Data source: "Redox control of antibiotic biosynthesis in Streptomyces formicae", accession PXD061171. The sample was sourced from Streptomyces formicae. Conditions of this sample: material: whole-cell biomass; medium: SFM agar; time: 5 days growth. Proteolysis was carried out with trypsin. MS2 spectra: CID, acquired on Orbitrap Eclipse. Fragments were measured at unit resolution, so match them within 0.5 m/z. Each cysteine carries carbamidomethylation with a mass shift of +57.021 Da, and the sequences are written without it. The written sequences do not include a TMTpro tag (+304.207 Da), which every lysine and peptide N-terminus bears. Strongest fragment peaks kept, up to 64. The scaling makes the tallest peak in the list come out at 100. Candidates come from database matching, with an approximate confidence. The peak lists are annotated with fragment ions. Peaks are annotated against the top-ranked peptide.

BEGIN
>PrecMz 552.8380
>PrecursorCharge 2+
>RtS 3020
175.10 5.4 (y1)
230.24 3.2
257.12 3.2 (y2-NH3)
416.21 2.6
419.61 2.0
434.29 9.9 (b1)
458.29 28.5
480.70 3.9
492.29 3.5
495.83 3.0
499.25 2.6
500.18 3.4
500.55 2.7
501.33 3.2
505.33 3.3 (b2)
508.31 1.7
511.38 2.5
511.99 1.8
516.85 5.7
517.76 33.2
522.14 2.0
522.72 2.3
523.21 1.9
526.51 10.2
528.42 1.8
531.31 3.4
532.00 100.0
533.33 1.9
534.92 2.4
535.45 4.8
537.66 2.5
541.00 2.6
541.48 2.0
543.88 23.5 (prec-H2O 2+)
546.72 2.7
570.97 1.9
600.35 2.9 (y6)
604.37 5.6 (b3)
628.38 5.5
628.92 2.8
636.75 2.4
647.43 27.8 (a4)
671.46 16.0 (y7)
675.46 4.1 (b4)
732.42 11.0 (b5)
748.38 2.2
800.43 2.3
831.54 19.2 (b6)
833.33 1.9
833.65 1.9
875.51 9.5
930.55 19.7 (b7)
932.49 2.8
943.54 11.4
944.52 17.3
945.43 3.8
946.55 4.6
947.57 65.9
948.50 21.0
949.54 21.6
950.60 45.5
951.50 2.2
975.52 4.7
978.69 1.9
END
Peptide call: EAVAGVVR
Confidence in the match: confident
Competing matches: none in contention
Mods: only the fixed ones | Formula: C42[13C]7H86N12[15N]2O14 | Precursor mass error: -0.8 ppm | Share of listed intensity explained: 24% | Cleavages seen: 7 of 7 | Protein match: Uncharacterized protein (KY5_4895, A0A291QEN5) | Location: 636-643 | Organism: Streptomyces formicae | Observed mass: 1103.661 Da | Order taken from the database: none